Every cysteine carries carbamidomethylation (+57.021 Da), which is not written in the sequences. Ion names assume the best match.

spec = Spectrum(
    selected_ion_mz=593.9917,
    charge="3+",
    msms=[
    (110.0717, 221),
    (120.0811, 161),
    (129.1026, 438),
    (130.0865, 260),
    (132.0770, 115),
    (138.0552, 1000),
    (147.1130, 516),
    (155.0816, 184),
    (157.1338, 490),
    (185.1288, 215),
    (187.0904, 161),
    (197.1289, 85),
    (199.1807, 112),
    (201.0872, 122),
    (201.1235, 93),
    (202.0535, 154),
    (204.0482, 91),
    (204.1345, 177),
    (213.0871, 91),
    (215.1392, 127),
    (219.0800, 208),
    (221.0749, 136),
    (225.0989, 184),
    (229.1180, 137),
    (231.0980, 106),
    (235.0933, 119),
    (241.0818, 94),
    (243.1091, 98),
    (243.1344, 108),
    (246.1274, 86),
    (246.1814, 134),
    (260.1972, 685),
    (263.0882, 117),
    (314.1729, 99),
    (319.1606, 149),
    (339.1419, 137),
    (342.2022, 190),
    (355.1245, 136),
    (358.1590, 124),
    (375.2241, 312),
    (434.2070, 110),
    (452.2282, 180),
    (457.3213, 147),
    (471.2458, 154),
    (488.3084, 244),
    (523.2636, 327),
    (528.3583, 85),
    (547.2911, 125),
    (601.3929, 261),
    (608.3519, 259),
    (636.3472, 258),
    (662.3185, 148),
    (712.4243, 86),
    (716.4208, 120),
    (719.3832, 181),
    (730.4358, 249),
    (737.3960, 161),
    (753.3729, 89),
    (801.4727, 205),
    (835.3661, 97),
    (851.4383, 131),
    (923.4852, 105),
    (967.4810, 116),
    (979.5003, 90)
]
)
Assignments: {"110.0717": "imm(H)", "129.1026": "y1-H2O", "130.0865": "y1-NH3", "147.1130": "y1", "157.1338": "a2", "185.1288": "b2", "197.1289": "int IT-H2O", "201.0872": "int AE", "201.1235": "int LS", "215.1392": "int IT", "225.0989": "int SH", "229.1180": "int ID", "243.1091": "int NQ", "243.1344": "int EI", "260.1972": "y2", "314.1729": "int AEI", "339.1419": "int SHN", "342.2022": "int IID", "375.2241": "y3", "452.2282": "int LSHN", "471.2458": "int EIID", "488.3084": "y4", "523.2636": "b5", "601.3929": "y5", "608.3519": "a6", "636.3472": "b6", "712.4243": "y6-H2O", "719.3832": "b7-H2O", "730.4358": "y6", "737.3960": "b7", "801.4727": "y7", "851.4383": "b8", "979.5003": "b9"}
Proposed sequence: ALSHNITNQAEIIDLK, high
Modified residues: none | Molecular formula: C77H130N22O26 | Bond coverage: 12 of 15 | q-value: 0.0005 | Measured neutral mass: 1778.953 Da | Stretches of unproven order: A1-L2, S3-N5

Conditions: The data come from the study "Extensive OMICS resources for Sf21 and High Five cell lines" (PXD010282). The study covers Spodoptera frugiperda and Trichoplusia ni. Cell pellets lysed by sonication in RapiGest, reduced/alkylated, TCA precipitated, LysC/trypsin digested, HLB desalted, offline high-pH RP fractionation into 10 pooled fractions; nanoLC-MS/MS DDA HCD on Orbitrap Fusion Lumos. Conditions of this sample: strain: Sf21; material: cells; extract: tryptic peptides, high pH reversed-phase prefractionated; method: MaxQuant Andromeda peak list, HCD FTMS. Digested with trypsin. Where isotope peaks gave a fragment's charge, it was converted to its singly charged m/z.